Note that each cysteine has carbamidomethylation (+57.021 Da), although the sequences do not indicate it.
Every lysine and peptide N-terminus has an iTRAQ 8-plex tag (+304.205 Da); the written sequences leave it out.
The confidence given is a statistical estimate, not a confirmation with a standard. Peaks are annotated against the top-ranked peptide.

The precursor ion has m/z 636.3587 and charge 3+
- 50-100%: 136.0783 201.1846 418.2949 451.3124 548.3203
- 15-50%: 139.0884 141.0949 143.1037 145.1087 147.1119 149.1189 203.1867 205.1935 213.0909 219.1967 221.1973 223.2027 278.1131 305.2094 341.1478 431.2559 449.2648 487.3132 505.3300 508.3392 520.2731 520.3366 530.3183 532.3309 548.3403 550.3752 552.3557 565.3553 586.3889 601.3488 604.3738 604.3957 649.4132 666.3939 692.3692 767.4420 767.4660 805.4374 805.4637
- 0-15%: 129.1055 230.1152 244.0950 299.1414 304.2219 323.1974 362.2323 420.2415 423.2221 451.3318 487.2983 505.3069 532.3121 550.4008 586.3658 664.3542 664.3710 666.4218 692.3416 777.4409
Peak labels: 451.3124 (y1), 552.3557 (y2), 649.4132 (y3), 418.2949 (b1), 532.3309 (b2), 692.3692 (b3), 805.4637 (b4), 664.3710 (a3), 305.2094 (whole tag)
Rank 1: INCIPDQLPTK
Posterior probability: 0.99
Close rivals: none close
Modified residues: only the fixed ones
Precursor mass error: -13.9 ppm
Precursor neutral mass: 1906.054 Da
Stretches of unproven order: P5-L8

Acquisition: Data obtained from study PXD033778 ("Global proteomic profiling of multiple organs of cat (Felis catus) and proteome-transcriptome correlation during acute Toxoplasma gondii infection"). Organism(s): Felis catus. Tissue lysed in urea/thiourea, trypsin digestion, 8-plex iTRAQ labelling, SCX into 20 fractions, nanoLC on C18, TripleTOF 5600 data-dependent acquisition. Experimental condition: time: 7 days post-infection. The peptides come from proteins digested with trypsin. The experiment used TripleTOF 5600 as its mass spectrometer.